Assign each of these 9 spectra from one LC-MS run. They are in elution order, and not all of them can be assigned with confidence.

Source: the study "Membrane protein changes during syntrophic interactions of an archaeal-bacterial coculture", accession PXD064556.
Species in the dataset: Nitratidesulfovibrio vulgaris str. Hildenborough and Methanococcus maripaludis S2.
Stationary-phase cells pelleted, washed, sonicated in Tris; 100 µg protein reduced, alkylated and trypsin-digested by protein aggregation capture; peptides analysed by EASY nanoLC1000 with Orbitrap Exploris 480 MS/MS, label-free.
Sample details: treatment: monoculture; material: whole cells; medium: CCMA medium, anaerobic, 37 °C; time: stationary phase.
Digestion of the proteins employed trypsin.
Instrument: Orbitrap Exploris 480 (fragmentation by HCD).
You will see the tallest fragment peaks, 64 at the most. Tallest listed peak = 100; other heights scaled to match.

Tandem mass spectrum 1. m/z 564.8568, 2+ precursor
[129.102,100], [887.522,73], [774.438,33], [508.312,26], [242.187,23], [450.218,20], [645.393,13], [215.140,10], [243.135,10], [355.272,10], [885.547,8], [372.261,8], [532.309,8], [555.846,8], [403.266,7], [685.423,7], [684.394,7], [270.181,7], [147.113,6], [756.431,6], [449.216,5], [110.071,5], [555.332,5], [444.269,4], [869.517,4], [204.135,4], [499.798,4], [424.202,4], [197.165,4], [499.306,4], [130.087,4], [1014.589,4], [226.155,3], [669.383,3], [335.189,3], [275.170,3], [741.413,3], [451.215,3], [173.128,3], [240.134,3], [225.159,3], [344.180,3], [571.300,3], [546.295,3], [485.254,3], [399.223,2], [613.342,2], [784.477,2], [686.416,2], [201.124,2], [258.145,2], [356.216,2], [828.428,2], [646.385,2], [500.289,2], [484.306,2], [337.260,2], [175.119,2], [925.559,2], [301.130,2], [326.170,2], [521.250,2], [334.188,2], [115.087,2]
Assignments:
| m/z | ion |
|---|---|
| 129.102 | y1-H2O |
| 130.087 | y1-NH3 |
| 147.113 | y1 |
| 204.135 | y2 |
| 215.140 | internal IE-CO |
| 225.159 | b2-NH3 |
| 242.187 | b2 |
| 243.135 | internal IE |
| 258.145 | y3-NH3 |
| 275.170 | y3 |
| 337.260 | b3-H2O |
| 355.272 | b3 |
| 356.216 | internal IEL |
| 403.266 | y4 |
| 444.269 | y8^2 |
| 499.306 | y9-H2O^2 |
| 499.798 | y9-NH3^2 |
| 508.312 | y9^2 |
| 532.309 | y5 |
| 555.846 | precursor-H2O^2 |
| 645.393 | y6 |
| 756.431 | y7-H2O |
| 774.438 | y7 |
| 869.517 | y8-H2O |
| 887.522 | y8 |
Best candidate: LKIELEKAGK [0.99]
Modifications: none; Chemical formula: C51H93N13O15; Monoisotopic mass: 1127.6914 Da; Precursor error: +6.8 ppm; Share of listed intensity explained: 71%; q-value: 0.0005; Protein's organism: Methanococcus maripaludis

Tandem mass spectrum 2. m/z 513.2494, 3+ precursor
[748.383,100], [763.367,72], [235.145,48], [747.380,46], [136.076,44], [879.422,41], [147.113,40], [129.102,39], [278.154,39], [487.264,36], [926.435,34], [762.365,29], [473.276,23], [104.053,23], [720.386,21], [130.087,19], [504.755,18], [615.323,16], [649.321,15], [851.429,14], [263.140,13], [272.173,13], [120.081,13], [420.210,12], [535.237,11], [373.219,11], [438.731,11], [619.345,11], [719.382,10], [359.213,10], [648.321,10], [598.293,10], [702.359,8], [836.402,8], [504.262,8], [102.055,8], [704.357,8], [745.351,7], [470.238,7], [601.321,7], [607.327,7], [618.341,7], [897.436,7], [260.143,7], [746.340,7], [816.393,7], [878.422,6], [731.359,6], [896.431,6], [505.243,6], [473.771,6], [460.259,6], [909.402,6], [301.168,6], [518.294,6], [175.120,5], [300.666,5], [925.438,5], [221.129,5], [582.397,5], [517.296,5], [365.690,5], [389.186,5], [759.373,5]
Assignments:
| m/z | ion |
|---|---|
| 104.053 | imm(M) |
| 120.081 | imm(F) |
| 175.120 | y1 |
| 260.143 | b2 |
| 272.173 | y2 |
| 359.213 | b3 |
| 373.219 | y3 |
| 460.259 | b4 |
| 470.238 | y4-NH3 |
| 487.264 | y4 |
| 598.293 | y5-NH3 |
| 607.327 | b5 |
| 615.323 | y5 |
| 702.359 | y6 |
| 704.357 | b6-H2O |
| 759.373 | y7 |
| 816.393 | y8 |
| 836.402 | b8 |
Best candidate: KMVTFDGGSQNTPR [0.90]
Modifications: none; Chemical formula: C64H104N20O22S; Monoisotopic mass: 1536.7355 Da; Precursor error: -5.9 ppm; Share of listed intensity explained: 19%; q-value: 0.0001; Protein's organism: Methanococcus maripaludis
Likely also present: VYNLDGSEK/2 at m/z 512.75, with y1 147.113, b2 263.140, y4 420.210, y5 535.237, y6 648.321, y7 762.365

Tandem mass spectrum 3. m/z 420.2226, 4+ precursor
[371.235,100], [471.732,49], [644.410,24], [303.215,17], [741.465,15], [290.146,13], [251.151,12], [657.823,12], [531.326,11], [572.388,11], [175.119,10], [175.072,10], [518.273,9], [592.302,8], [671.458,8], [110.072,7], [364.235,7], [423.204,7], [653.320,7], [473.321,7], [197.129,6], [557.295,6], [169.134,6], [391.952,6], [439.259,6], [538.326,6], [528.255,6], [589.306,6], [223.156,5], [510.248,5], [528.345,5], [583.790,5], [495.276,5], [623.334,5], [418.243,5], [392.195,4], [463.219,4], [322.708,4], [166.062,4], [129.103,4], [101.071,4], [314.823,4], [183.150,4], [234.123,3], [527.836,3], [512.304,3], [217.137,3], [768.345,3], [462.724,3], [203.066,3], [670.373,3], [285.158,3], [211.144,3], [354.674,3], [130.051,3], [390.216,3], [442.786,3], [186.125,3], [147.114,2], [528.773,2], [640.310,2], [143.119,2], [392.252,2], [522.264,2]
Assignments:
| m/z | ion |
|---|---|
| 101.071 | imm(Q) |
| 110.072 | imm(H) |
| 175.119 | y1 |
| 223.156 | a2 |
| 251.151 | b2 |
| 290.146 | y2 |
| 314.823 | y7^3 |
| 354.674 | y5^2 |
| 364.235 | b3 |
| 391.952 | y12^4 |
| 423.204 | y6^2 |
| 462.724 | y7-H2O^2 |
| 463.219 | y7-NH3^2 |
| 471.732 | y7^2 |
| 495.276 | b4 |
| 510.248 | internal HIMQ |
| 522.264 | y12^3 |
| 583.790 | y9-NH3^2 |
| 592.302 | y9^2 |
| 623.334 | b5 |
| 653.320 | internal PHFRD |
| 657.823 | y10^2 |
| 768.345 | internal PHFRDD |
Best candidate: LHIMQLPHFRDDR [0.99]
Modifications: none; Chemical formula: C74H116N24O19S; Monoisotopic mass: 1676.8569 Da; Precursor error: +2.6 ppm; Share of listed intensity explained: 36%; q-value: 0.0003; Protein's organism: Methanococcus maripaludis
Likely also present: IKAEDIAGAWGK/3 at m/z 420.23, with y1 147.114, y3 390.216, y5 518.273, b5 557.295, y6 589.306, b6 670.373

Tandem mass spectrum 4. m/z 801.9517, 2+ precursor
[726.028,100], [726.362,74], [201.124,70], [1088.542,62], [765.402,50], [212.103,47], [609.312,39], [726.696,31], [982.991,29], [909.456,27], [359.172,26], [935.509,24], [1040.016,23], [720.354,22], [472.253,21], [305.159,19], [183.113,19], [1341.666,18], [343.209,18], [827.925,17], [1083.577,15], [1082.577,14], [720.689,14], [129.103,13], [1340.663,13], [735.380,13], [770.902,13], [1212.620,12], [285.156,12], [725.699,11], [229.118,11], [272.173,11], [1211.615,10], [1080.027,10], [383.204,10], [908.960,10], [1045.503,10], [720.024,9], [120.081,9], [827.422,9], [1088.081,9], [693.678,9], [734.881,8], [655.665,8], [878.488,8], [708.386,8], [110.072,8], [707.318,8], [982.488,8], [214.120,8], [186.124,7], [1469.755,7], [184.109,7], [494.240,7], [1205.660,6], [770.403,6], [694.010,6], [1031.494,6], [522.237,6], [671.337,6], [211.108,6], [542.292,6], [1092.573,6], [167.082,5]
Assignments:
| m/z | ion |
|---|---|
| 129.103 | y1-H2O |
| 186.124 | a2 |
| 214.120 | b2 |
| 285.156 | b3 |
| 1092.573 | y10 |
| 1205.660 | y11 |
Best candidate: NVAILDKSISLGMNK [0.90]
Modifications: none; Chemical formula: C69H123N19O22S; Monoisotopic mass: 1601.8811 Da; Precursor error: +4.8 ppm; Share of listed intensity explained: 5%; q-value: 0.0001; Protein's organism: Methanococcus maripaludis
Likely also present: EVPNFYNAKEEFGIGVHEAPR/3 at m/z 801.73, with b2 229.118, y2 272.173, y3 343.209, y4 472.253, y5 609.312, y7 765.402, y8 878.488, y9 935.509, y10 1082.577, y11 1211.615, y12 1340.663

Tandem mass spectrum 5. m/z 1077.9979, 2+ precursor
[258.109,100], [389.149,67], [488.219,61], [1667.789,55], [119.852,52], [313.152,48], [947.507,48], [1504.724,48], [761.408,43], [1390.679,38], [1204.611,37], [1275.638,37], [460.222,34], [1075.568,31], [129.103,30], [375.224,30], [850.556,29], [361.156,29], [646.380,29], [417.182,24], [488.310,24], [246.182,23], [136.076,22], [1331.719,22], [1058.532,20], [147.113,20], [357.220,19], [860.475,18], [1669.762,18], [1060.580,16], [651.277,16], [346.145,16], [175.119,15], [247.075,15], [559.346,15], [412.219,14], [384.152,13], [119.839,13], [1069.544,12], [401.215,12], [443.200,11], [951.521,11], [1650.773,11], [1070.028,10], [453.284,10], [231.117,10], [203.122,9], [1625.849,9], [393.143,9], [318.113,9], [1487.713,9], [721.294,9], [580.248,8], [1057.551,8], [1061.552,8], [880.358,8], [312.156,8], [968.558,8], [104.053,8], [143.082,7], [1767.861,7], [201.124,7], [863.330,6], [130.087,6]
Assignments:
| m/z | ion |
|---|---|
| 104.053 | imm(M) |
| 129.103 | y1-H2O |
| 130.087 | y1-NH3 |
| 136.076 | imm(Y) |
| 143.082 | b2 |
| 147.113 | y1 |
| 203.122 | internal MV-CO |
| 231.117 | internal MV |
| 246.182 | y2 |
| 247.075 | internal DM |
| 258.109 | b3 |
| 318.113 | internal ADM |
| 346.145 | internal DMV |
| 357.220 | y3-H2O |
| 361.156 | a4 |
| 375.224 | y3 |
| 389.149 | b4 |
| 393.143 | internal YND |
| 417.182 | internal ADMV |
| 460.222 | a5 |
| 488.219 | b5 |
| 488.310 | y4 |
| 559.346 | y5 |
| 646.380 | y6 |
| 651.277 | b6 |
| 761.408 | y7 |
| 860.475 | y8 |
| 863.330 | b8-NH3 |
| 880.358 | b8 |
| 947.507 | y9 |
| 1057.551 | y10-H2O |
| 1058.532 | y10-NH3 |
| 1075.568 | y10 |
| 1204.611 | y11 |
| 1275.638 | y12 |
| 1390.679 | y13 |
| 1504.724 | y14 |
| 1650.773 | y15-NH3 |
| 1667.789 | y15 |
Best candidate: AADMVYNDAEQSVDSAIEVK [0.99]
Modifications: none; Chemical formula: C90H143N23O36S; Monoisotopic mass: 2153.9787 Da; Precursor error: +1.2 ppm; Share of listed intensity explained: 73%; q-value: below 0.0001; Protein's organism: Methanococcus maripaludis

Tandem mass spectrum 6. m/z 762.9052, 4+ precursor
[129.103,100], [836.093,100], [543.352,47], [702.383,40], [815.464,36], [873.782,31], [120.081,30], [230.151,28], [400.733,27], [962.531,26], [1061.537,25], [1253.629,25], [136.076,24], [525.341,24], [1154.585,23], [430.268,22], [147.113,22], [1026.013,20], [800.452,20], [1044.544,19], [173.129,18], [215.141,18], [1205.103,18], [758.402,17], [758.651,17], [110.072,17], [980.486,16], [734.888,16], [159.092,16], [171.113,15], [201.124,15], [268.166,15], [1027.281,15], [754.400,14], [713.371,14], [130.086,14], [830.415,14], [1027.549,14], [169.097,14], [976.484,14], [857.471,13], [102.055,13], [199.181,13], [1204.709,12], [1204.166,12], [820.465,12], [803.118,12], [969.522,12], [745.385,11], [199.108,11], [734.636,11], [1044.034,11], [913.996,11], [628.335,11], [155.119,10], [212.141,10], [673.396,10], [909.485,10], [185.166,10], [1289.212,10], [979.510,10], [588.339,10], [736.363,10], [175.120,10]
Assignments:
| m/z | ion |
|---|---|
| 102.055 | imm(E) |
| 120.081 | imm(F) |
| 129.103 | y1-H2O |
| 130.086 | y1-NH3 |
| 147.113 | y1 |
| 159.092 | imm(W) |
| 171.113 | internal AV |
| 173.129 | a2 |
| 199.108 | internal PT |
| 201.124 | b2 |
| 212.141 | internal TK-H2O |
| 230.151 | internal TK |
| 430.268 | b4 |
| 525.341 | b5-H2O |
| 543.352 | b5 |
| 588.339 | y5 |
| 702.383 | y6 |
| 734.636 | y25^4 |
| 734.888 | y25^4 iso1 |
| 745.385 | b19^3 |
| 758.402 | precursor-H2O^4 |
| 758.651 | precursor-NH3^4 |
| 815.464 | y7 |
| 836.093 | y21^3 |
| 873.782 | y22^3 |
| 962.531 | y8 |
| 976.484 | y16^2 |
| 1026.013 | y17^2 |
| 1044.034 | b18^2 |
| 1044.544 | b18^2 iso1 |
| 1061.537 | y18^2 |
| 1154.585 | y19^2 |
| 1205.103 | y20^2 |
| 1253.629 | y21^2 |
Best candidate: LSTKLPTWAVNTREDMDKFLNAQLEK [0.99]
Modifications: none; Chemical formula: C135H218N36O42S; Monoisotopic mass: 3047.5750 Da; Precursor error: +5.5 ppm; Share of listed intensity explained: 67%; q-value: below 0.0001; Protein's organism: Methanococcus maripaludis

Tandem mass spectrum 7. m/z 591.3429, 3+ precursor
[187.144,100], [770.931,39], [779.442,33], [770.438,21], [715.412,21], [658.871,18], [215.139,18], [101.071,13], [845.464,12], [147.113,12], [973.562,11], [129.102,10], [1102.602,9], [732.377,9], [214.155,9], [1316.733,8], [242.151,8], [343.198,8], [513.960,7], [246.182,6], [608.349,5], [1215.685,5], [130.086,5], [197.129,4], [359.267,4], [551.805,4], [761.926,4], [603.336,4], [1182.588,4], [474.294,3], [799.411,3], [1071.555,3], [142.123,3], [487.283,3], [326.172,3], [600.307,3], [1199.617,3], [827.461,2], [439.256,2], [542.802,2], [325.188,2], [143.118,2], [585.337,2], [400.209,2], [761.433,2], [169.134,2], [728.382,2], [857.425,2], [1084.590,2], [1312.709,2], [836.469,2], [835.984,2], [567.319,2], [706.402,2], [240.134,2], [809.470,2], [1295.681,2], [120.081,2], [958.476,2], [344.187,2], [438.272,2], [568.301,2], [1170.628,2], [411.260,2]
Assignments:
| m/z | ion |
|---|---|
| 101.071 | imm(Q) |
| 129.102 | y1-H2O |
| 130.086 | y1-NH3 |
| 147.113 | y1 |
| 187.144 | a2 |
| 197.129 | b2-H2O |
| 214.155 | internal IQ-CO |
| 215.139 | b2 |
| 242.151 | internal IQ |
| 246.182 | y2 |
| 325.188 | b3-H2O |
| 326.172 | b3-NH3 |
| 343.198 | b3 |
| 359.267 | y3 |
| 438.272 | b4-H2O |
| 439.256 | b4-NH3 |
| 474.294 | y4 |
| 487.283 | y8^2 |
| 542.802 | y9-H2O^2 |
| 551.805 | y9^2 |
| 603.336 | y5 |
| 608.349 | y10^2 |
| 658.871 | y11^2 |
| 706.402 | y12-H2O^2 |
| 715.412 | y12^2 |
| 732.377 | y6 |
| 770.438 | y13-H2O^2 |
| 770.931 | y13-NH3^2 |
| 779.442 | y13^2 |
| 827.461 | y7-H2O |
| 835.984 | y14^2 |
| 845.464 | y7 |
| 973.562 | y8 |
| 1084.590 | y9-H2O |
| 1102.602 | y9 |
| 1215.685 | y10 |
| 1316.733 | y11 |
Best candidate: TIQLTLEKLEEDLVK [0.99]
Modifications: none; Chemical formula: C79H138N18O27; Monoisotopic mass: 1770.9979 Da; Precursor error: +5.1 ppm; Share of listed intensity explained: 87%; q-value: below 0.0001; Protein's organism: Methanococcus maripaludis

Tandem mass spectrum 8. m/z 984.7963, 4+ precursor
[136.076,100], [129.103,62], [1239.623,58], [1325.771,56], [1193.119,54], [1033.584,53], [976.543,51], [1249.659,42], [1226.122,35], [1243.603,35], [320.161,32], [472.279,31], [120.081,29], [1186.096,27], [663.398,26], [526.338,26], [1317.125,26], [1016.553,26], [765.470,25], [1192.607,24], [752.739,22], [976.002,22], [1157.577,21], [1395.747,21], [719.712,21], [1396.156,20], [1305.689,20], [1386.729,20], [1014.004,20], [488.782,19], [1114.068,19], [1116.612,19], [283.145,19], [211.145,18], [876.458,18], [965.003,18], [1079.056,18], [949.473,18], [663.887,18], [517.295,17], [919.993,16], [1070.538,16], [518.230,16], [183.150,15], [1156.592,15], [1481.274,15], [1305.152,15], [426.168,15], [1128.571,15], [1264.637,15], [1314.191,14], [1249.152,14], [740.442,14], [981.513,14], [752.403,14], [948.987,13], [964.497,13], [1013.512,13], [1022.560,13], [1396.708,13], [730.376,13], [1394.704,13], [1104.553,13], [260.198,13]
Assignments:
| m/z | ion |
|---|---|
| 129.103 | y1-H2O |
| 136.076 | imm(Y) |
| 663.398 | y12^2 |
| 719.712 | b19^3 |
| 752.739 | b20^3 |
| 965.003 | b17^2 |
| 1013.512 | b18-NH3^2 |
| 1016.553 | y9 |
| 1070.538 | b19-NH3^2 |
| 1079.056 | b19^2 |
| 1116.612 | b9 |
| 1128.571 | b20^2 |
| 1156.592 | b10-NH3 |
| 1193.119 | b21^2 |
| 1249.659 | b22^2 |
| 1325.771 | y12 |
Best candidate: IYVIVDRQEGAKENLAENNVELIPLVTIEELGLNK [0.60] / another sequence or form [0.40]

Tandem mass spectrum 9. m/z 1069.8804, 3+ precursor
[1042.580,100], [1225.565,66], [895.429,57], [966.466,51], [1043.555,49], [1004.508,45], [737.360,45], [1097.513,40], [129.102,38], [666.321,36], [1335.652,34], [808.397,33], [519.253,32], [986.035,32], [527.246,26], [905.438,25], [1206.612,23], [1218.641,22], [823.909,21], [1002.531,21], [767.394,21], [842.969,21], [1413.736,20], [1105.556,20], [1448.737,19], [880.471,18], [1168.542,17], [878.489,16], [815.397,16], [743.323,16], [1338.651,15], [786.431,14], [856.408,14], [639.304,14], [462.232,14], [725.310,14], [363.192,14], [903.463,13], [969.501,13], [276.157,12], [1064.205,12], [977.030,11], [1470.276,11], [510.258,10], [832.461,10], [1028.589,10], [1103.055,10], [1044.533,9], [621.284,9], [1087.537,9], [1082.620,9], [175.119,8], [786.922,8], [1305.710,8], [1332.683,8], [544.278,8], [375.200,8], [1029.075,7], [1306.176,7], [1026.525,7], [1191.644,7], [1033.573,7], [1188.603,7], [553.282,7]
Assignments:
| m/z | ion |
|---|---|
| 276.157 | y2 |
| 363.192 | y3 |
| 375.200 | y6-H2O^2 |
| 510.258 | y4 |
| 544.278 | b10-H2O^2 |
| 553.282 | b10^2 |
| 621.284 | b5 |
| 639.304 | y5 |
| 767.394 | y6 |
| 815.397 | b15-NH3^2 |
| 823.909 | b15^2 |
| 905.438 | b8 |
| 1004.508 | b9 |
| 1026.525 | y8-NH3 |
| 1064.205 | precursor-NH3^3 |
| 1087.537 | b10-H2O |
| 1105.556 | b10 |
| 1188.603 | y9-H2O |
| 1206.612 | y9 |
| 1218.641 | b11 |
| 1332.683 | b12 |
| 1335.652 | y10 |
| 1448.737 | y11 |
Best candidate: KYAEENGLVTINGQELIEYYLKEFSKE [0.99]
Modifications: none; Chemical formula: C146H223N33O48; Monoisotopic mass: 3206.6023 Da; Precursor error: +5.3 ppm; Share of listed intensity explained: 28%; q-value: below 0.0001; Protein's organism: Methanococcus maripaludis